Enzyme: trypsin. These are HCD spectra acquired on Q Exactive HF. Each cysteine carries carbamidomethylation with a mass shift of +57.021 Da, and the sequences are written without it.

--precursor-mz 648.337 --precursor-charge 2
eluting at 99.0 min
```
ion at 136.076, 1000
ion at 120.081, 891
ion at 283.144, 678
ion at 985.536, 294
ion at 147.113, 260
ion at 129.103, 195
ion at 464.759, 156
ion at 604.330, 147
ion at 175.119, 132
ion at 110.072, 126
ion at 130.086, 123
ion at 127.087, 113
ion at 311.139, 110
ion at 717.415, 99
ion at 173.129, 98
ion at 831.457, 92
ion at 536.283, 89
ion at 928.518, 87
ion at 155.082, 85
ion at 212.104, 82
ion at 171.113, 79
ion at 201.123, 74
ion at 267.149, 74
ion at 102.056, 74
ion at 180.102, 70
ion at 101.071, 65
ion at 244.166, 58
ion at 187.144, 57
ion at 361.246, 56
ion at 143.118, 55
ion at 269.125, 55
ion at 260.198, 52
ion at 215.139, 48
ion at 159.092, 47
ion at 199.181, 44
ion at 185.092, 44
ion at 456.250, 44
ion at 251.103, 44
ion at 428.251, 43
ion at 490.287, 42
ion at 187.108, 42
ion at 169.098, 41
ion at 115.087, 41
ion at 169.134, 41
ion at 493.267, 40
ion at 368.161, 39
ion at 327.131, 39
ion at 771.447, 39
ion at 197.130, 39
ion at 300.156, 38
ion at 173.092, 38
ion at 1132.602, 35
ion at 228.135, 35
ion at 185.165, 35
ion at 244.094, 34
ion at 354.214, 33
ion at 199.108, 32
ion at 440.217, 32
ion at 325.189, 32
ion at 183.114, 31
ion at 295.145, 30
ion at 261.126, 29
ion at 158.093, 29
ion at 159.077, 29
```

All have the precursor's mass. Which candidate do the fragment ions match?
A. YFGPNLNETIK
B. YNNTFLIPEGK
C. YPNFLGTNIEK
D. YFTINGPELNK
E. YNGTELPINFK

Option: A; peptide: YFGPNLNETIK. Matching b and y ions: 14 for A, 2 for B, 4 for C, 5 for D and 2 for E.

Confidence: 99%
Assignments: {"y1": 147.113, "y2": 260.198, "y3": 361.246, "y4": 490.287, "y5": 604.330, "y6": 717.415, "y7": 831.457, "y8": 928.518, "y8^2": 464.759, "y9": 985.536, "y9^2": 493.267, "y10": 1132.602, "b2": 311.139, "b3": 368.161, "y1-H2O": 129.103, "y1-NH3": 130.086, "y8-NH3^2": 456.250, "a2": 283.144, "GP-CO internal": 127.087, "GP internal": 155.082, "TI-CO internal": 187.144, "TI-H2O internal": 197.130, "PN internal": 212.104, "TI internal": 215.139, "NL internal": 228.135, "NE internal": 244.094, "GPN internal": 269.125, "PNL internal": 325.189, "Imm-E": 102.056, "Imm-F": 120.081, "Imm-Y": 136.076}